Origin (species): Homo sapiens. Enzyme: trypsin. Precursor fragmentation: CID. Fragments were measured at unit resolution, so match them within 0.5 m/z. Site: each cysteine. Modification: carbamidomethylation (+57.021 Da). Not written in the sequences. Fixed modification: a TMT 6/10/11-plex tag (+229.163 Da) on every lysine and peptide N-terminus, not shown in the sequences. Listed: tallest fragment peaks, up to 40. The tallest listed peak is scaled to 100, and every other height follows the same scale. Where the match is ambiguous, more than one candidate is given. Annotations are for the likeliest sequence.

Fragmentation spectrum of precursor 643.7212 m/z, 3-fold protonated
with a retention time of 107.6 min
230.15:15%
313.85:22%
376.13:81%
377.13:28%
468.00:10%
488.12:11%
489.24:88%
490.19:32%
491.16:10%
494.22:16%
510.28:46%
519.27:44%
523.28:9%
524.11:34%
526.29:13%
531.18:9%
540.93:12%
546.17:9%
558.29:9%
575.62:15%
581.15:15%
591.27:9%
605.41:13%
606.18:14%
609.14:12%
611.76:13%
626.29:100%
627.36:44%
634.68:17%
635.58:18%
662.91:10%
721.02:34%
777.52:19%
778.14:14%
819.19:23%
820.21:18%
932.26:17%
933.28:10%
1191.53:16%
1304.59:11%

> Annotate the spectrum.
y1 376.13 | y2 489.24 | y3 626.29 | y3^2+ 313.85 | y9^2+ 662.91 | b7^2+ 531.18 | b10^2+ 721.02 | b11^2+ 777.52 | y3 isotope 627.36

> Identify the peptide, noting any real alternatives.
FLDTLLEELHLK (almost certain, 99%)

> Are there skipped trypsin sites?
There are none.